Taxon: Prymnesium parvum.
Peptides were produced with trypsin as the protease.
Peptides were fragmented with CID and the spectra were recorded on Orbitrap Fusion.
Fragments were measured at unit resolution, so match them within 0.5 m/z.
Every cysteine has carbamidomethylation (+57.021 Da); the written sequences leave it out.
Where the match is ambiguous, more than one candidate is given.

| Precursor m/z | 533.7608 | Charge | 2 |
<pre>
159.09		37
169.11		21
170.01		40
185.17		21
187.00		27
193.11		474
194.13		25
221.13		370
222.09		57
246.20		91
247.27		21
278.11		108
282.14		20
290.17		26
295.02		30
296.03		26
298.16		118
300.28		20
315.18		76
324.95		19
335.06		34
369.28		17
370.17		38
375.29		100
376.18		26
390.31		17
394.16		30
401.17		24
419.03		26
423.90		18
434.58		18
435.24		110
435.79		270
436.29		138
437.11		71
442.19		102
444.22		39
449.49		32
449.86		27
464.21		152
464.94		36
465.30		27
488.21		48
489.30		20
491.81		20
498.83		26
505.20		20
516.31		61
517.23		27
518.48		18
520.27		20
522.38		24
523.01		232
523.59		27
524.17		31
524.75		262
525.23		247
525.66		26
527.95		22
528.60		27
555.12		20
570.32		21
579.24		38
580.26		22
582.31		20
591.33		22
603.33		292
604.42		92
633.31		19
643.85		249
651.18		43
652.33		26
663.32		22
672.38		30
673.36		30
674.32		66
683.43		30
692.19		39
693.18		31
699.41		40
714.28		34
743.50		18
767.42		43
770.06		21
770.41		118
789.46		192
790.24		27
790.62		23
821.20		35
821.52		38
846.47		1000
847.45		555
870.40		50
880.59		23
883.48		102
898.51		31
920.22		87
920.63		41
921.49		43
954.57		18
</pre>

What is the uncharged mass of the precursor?
1065.507 Da, found by subtracting 1.00728 from the m/z and multiplying the difference by 2.

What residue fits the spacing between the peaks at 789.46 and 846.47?
The distance between the peaks is 57.01, which fits the residue mass of glycine (G), 57.02.

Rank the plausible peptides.
GYGWDIEVK (confidence 0.99)

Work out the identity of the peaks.
y7 = 846.47; y7 M+1 = 847.45; a2 = 193.11; b2 = 221.13; y5 = 603.33; parent-H2O(2+) = 524.75; y6 = 789.46; b4 = 464.21; b3 = 278.11; y3 = 375.29; y5 M+1 = 604.42; y2 = 246.20; b6-H2O = 674.32; b5 = 579.24; imm W = 159.09; y3 M+1 = 376.18

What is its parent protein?
Glutathione-disulfide reductase (AB1Y20_006592, A0AB34J089), residues 88 to 96.

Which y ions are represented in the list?
y2, y3, y5, y6 and y7.

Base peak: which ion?
That's y7 at m/z 846.47, in other words the last 7 residues (GWDIEVK), charge 1+.